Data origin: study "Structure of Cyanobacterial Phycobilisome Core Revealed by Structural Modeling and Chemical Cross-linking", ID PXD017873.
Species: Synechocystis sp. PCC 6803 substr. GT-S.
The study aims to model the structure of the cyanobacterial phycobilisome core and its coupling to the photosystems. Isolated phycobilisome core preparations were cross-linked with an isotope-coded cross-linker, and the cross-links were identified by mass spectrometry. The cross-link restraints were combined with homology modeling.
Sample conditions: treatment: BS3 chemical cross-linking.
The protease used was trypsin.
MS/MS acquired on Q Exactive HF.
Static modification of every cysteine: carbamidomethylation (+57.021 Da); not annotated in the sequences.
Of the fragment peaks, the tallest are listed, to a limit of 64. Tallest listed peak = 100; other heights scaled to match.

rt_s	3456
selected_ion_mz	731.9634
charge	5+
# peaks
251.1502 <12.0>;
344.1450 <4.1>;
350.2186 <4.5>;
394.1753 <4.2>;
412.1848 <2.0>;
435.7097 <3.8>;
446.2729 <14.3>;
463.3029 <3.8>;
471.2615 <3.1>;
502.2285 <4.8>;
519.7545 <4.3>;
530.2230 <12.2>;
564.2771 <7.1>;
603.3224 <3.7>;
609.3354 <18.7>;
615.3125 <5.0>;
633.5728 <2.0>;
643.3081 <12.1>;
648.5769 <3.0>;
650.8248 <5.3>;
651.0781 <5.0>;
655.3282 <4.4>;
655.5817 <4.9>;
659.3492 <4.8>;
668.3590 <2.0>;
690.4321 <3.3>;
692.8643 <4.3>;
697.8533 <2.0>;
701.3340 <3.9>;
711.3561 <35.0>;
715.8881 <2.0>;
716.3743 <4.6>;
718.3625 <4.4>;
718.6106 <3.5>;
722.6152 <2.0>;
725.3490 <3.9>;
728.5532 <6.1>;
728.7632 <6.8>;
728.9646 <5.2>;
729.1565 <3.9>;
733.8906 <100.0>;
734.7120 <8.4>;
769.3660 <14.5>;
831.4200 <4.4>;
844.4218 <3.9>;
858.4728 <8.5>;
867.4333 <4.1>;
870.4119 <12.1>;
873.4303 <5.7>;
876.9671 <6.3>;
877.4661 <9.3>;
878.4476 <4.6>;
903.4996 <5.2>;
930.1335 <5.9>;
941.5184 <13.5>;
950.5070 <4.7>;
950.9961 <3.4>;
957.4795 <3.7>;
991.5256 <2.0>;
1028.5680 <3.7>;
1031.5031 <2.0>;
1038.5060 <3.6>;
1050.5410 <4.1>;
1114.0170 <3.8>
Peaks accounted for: 446.2729: y(4), 609.3354: y(5), 769.3660: y(6), 870.4119: y(7), 435.7097: y(7)++, 1038.5060: y(9), 519.7545: y(9)++, 251.1502: b(2), 350.2186: b(3), 463.3029: b(4), 690.4321: b(7), 659.3492: b(12)++, 715.8881: b(13)++, 844.4218: b(23)+++, 873.4303: b(24)+++, 728.5532: p-NH3^5
Rank 1: HLVLGAVETYPHIPIAMHQDHGNSPATCYSAIR (0.90)
Formula: C161H247N47O47S2 | Error: -0.5 ppm | Bonds covered: 12 of 32 | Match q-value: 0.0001 | Protein: Fructose-bisphosphate aldolase class 2 (fbaA, Q55664) | Species: Synechocystis sp. | Neutral mass: 3654.781 Da